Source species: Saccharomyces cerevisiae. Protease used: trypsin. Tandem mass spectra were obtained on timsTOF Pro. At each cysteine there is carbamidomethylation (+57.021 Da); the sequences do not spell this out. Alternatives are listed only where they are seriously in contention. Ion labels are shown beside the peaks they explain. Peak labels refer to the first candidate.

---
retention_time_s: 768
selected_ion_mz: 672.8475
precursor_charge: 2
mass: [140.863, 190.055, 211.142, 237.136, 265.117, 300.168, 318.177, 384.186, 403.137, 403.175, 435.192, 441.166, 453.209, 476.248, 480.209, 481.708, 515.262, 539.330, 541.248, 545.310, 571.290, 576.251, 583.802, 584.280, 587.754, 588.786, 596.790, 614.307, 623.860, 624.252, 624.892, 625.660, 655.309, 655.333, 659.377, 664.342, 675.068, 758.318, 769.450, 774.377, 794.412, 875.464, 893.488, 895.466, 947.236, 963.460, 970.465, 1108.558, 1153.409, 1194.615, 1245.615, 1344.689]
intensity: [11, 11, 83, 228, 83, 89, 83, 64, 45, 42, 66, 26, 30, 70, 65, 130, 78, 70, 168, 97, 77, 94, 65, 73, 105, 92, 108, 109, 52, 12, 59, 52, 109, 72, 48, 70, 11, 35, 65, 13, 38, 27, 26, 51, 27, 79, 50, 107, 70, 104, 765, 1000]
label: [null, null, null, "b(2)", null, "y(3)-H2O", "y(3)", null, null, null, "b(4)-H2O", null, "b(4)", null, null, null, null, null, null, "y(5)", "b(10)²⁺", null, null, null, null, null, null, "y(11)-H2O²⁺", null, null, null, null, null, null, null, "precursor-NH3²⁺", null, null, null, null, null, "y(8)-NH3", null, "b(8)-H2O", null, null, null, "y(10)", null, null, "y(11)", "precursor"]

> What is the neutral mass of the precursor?
1343.680 Da = 2 × (m/z − 1.00728).

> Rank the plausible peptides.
{"VHSESFLLNNGK": "99%"}

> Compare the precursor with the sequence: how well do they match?
Theoretical m/z 672.8490; mass error -2.2 ppm.

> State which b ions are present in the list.
b2, b4 and b10.

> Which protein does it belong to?
Protein-S-isoprenylcysteine O-methyltransferase (STE14, P32584), residues 75 to 86.